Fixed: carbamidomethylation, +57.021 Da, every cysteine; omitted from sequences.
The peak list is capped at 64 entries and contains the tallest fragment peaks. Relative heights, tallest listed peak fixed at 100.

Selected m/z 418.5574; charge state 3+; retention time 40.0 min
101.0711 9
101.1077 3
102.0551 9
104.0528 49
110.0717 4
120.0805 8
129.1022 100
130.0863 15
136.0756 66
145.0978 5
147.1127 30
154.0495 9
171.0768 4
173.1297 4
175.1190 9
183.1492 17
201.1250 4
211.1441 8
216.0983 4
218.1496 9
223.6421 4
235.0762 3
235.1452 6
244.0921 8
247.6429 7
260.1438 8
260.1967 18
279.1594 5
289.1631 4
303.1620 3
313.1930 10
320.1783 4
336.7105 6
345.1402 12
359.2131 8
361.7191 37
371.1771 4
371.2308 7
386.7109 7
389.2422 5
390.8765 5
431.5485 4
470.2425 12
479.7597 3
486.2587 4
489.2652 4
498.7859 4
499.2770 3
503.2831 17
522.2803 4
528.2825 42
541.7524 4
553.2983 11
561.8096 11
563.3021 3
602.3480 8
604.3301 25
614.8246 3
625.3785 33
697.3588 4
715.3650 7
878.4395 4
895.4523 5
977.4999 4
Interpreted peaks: {"y1 +K": 147.1127, "y2 +I": 260.1967, "y3 +E": 389.2422, "y4 +N": 503.2831, "y5 +T": 604.3301, "y7 +YQ": 895.4523, "y9(2+) +KV": 561.8096, "b2 +MK": 260.1438, "b3 +V": 359.2131, "b4 +Y": 522.2803, "y1-H2O": 129.1022, "y1-NH3": 130.0863, "y3-H2O": 371.2308, "y4-NH3": 486.2587, "y6-NH3": 715.3650, "y7-NH3": 878.4395, "y8-NH3": 977.4999, "y9-NH3(2+)": 553.2983, "int(TNE)": 345.1402, "immonium Q": 101.0711, "immonium K": 101.1077, "immonium E": 102.0551, "immonium M": 104.0528, "immonium Y": 136.0756}
Assignment: MKVYQTNEIK (0.99)
Modified residues: none
Molecular formula: C55H92N14O17S
Mass error: +1.4 ppm
Explained intensity: 57%
Bonds covered: 9 of 9
Precursor neutral mass: 1252.650 Da

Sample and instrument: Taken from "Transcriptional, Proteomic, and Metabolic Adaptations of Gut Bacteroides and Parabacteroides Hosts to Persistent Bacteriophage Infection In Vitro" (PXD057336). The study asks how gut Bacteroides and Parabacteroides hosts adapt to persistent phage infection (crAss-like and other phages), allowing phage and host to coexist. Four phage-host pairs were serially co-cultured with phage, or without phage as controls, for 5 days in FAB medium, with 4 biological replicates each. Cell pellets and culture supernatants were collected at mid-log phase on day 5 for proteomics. Proteolysis was carried out with trypsin. Setup: Orbitrap Exploris 480, HCD.